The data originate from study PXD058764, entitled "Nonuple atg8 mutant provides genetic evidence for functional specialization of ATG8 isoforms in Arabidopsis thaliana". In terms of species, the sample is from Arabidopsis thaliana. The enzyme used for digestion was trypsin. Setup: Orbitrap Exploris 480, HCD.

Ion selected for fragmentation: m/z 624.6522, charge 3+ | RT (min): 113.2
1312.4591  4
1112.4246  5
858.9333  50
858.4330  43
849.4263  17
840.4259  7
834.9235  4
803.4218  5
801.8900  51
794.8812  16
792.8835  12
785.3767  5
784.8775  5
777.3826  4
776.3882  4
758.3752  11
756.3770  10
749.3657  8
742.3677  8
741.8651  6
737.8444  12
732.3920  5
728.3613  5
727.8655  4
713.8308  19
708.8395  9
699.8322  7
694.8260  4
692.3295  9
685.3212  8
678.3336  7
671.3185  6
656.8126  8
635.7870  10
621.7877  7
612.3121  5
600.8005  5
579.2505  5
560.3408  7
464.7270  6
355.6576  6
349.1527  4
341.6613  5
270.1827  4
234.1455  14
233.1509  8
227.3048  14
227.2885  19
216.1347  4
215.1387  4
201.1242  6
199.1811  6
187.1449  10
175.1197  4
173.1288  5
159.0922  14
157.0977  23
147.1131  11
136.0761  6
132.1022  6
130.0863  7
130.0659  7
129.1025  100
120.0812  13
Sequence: GVLSVSEFVLAGDNLVSK, carrying a calcium ion in place of two protons (+37.947 Da) at an undetermined site 0.90
Neutral mass: 1870.935 Da
What each peak is:
- 120.0812: immonium F
- 129.1025: a2
- 130.0863: y1-NH3
- 147.1131: y1
- 157.0977: b2
- 173.1288: LS-CO internal
- 201.1242: LS internal
- 215.1387: y4-NH3++
- 216.1347: y2-H2O
- 234.1455: y2
- 270.1827: b3
- 560.3408: y5
- 656.8126: y12-NH3++
- 699.8322: y13-H2O++
- 708.8395: y13++
- 732.3920: y7
- 749.3657: y14-H2O++
- 758.3752: y14++
- 792.8835: y15-H2O++
- 801.8900: y15++
- 803.4218: y8
- 849.4263: y16-H2O++
- 858.4330: y16++
- 858.9333: y16++ 13C